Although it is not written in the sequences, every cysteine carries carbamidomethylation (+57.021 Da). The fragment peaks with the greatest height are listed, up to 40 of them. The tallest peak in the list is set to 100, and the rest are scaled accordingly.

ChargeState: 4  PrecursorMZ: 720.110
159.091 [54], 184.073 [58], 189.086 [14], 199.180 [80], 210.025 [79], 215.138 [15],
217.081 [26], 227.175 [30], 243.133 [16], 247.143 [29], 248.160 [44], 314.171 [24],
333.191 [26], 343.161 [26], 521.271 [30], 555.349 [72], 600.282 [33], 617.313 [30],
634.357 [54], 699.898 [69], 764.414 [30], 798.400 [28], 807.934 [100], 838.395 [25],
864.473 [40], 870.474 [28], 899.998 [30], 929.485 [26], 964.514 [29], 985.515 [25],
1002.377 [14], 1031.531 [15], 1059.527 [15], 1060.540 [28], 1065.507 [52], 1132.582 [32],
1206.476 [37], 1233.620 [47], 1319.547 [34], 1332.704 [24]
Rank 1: ILNDLHEDDYFGIVTFDHVISTWK
Estimated confidence: 0.90
Modifications: none
Monoisotopic mass: 2876.4021 Da
Matched intensity: 33%
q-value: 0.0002
Cleavage: one end was not made by the enzyme
What each peak is:
ion	m/z
imm(W)	159.091
a2	199.180
b2	227.175
y2	333.191
int(LND)	343.161
y4	521.271
y10 2+	617.313
y5	634.357
y7	870.474
y8	985.515
y9	1132.582
y10	1233.620
y11	1332.704

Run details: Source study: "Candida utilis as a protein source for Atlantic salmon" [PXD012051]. The sample is from Salmo salar. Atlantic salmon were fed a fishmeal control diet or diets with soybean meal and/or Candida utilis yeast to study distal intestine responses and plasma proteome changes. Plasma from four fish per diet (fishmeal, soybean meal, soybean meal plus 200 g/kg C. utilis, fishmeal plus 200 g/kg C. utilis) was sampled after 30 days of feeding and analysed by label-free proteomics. Recorded for this sample: material: blood plasma. Cleavage enzyme: trypsin. Tandem mass spectra were obtained on Q Exactive.